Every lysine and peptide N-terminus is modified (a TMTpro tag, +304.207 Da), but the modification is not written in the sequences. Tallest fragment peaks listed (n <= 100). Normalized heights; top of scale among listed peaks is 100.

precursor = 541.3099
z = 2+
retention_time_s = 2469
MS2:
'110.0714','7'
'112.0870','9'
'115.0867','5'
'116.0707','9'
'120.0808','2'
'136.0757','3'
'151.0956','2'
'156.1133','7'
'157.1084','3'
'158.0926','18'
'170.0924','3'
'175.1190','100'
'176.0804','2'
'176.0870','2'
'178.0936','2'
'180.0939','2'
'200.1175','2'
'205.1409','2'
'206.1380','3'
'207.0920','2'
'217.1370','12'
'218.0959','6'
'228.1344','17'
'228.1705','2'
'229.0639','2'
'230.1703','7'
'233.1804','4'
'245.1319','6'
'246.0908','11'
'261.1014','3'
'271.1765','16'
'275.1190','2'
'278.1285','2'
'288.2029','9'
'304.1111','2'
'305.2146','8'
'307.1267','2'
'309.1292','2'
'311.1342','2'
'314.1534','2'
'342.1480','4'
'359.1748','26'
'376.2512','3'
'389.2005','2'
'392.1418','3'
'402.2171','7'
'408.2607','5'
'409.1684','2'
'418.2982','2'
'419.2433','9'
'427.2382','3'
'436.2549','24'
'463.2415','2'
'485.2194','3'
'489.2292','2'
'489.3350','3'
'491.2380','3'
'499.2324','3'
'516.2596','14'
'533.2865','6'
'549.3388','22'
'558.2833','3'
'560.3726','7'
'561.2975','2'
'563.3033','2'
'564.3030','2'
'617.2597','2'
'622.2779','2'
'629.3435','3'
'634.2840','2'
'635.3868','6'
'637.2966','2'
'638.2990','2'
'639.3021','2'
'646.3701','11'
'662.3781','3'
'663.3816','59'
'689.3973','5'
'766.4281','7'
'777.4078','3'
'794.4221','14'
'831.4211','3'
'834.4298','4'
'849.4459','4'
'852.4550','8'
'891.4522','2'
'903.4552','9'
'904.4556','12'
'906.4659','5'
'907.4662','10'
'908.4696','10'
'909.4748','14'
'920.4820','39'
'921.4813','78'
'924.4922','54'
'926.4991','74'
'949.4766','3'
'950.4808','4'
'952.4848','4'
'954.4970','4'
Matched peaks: 175.1190: y1 +R | 278.1285: y2 +C | 409.1684: y3 +M | 376.2512: b1 +A | 489.3350: b2 +L | 560.3726: b3 +A | 157.1084: y1-H2O | 158.0926: y1-NH3 | 261.1014: y2-NH3 | 392.1418: y3-NH3 | 112.0870: imm R-NH3 | 305.2146: whole tag
Candidates, best first:
- ALAIMCR (0.90)
Calculated mass: 1080.6108 Da
Precursor error: -5.2 ppm
Backbone bonds with an ion: 6 of 6
From protein: Poly(U)-binding-splicing factor PUF60 (PUF60, Q9UHX1)
Protein positions: 124-130
Protein's organism: Homo sapiens
Order not shown by the fragments: none

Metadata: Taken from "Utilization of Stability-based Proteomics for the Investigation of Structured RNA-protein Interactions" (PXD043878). This one is from Homo sapiens. Proteins were subjected to digestion with trypsin. MS/MS on Orbitrap Exploris 480, fragmentation by HCD.